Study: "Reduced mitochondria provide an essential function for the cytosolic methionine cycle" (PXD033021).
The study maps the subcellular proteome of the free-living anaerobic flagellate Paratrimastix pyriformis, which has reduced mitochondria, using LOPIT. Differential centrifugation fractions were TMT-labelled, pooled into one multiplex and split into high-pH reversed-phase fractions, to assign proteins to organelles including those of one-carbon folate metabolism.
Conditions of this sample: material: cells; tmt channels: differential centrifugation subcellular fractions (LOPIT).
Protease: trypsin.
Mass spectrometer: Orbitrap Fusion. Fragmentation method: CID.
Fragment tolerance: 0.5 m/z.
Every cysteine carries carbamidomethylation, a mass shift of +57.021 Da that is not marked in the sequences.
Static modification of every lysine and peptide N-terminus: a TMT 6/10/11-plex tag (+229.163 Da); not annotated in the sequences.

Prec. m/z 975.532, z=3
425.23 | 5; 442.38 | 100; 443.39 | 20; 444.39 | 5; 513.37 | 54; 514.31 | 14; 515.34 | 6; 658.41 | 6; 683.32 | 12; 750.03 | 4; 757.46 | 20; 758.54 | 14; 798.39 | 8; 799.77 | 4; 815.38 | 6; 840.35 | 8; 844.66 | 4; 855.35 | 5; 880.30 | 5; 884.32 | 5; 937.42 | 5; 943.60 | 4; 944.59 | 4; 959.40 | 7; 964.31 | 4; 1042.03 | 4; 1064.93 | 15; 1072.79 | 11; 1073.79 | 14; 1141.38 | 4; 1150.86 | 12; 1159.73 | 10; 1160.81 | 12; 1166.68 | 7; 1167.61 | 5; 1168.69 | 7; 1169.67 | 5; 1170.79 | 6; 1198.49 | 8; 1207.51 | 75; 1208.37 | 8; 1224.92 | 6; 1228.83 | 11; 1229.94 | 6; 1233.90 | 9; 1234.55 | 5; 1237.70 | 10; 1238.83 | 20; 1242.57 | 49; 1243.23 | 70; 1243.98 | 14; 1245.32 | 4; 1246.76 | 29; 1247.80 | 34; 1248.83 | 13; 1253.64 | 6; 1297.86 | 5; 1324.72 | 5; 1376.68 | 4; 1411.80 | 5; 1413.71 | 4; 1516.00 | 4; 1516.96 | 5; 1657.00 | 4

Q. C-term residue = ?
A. Arginine (R)

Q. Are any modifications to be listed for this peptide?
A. No, nothing to report.

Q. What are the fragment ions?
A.
y4-NH3: 425.23
y4: 442.38
y4 isotope: 443.39
y5: 513.37
y5 isotope: 514.31
b4: 658.41
y7: 683.32
b5: 757.46
y8: 798.39
y16++: 840.35
b6: 844.66
b16++: 943.60
b8: 1072.79
b9: 1159.73
y11: 1168.69
y11 isotope: 1169.67
b10-H2O: 1228.83
b10-H2O isotope: 1229.94
b22++: 1242.57
b10: 1246.76
b13: 1516.00

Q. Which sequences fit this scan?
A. VDTLVSDLSSPTALQEQLDGLAPGLR - firm, 99%